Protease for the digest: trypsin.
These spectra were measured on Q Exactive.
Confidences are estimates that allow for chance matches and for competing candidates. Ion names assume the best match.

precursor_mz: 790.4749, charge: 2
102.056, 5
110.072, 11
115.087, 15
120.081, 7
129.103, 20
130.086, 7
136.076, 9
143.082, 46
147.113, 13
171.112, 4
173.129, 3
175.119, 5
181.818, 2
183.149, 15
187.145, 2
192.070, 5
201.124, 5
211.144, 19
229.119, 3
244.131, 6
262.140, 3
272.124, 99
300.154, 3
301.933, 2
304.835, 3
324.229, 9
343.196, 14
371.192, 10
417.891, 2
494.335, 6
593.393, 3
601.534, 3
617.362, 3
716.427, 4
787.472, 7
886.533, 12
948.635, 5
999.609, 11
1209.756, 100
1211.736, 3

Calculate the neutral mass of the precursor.
In daltons, 1578.935, from (m/z − 1.00728) × 2.

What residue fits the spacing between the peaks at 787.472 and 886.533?
The match is valine (V): gap 99.061, residue mass 99.068.

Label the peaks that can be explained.
y1 +K: 147.113
y2 +D: 262.140
y5 +NKI: 617.362
y6 +V: 716.427
y7 +A: 787.472
y8 +V: 886.533
y11 +PII: 1209.756
b2 +AA: 143.082
b3 +E: 272.124
b4 +V: 371.192
y1-H2O: 129.103
y1-NH3: 130.086
a2: 115.087
a3: 244.131
a4: 343.196
VA internal: 171.112
PI-CO internal: 183.149
EV-CO internal: 201.124
PI internal: 211.144
EV internal: 229.119
AEV internal: 300.154
PII internal: 324.229
PIIVA internal: 494.335
imm E: 102.056

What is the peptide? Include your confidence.
AAEVPIIVAVNKIDK
Certainty: 99%